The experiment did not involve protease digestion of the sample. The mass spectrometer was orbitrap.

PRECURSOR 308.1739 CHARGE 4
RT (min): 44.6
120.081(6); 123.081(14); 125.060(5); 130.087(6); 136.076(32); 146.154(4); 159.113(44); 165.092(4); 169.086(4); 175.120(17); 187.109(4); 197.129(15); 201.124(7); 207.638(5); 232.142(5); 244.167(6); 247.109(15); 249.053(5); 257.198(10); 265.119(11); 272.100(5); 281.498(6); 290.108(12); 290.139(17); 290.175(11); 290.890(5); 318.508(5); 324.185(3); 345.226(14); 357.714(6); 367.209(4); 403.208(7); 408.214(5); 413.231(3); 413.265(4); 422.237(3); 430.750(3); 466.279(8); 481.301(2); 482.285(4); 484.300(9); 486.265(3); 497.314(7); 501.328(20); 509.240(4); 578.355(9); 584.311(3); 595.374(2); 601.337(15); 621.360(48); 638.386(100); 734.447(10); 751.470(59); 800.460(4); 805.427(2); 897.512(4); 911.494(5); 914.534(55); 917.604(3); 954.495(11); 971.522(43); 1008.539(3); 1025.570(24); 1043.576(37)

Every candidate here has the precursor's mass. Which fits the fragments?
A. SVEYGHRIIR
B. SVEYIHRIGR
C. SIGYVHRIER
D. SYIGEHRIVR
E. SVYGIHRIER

B = SVEYIHRIGR.

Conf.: 99%
Ion assignments: 136.076 (Imm-Y); 159.113 (a2); 175.120 (y1); 187.109 (b2); 232.142 (y2); 345.226 (y3); 484.300 (y4-NH3); 501.328 (y4); 621.360 (y5-NH3); 638.386 (y5); 734.447 (y6-NH3); 751.470 (y6); 897.512 (y7-NH3); 914.534 (y7); 1025.570 (y8-H2O); 1043.576 (y8)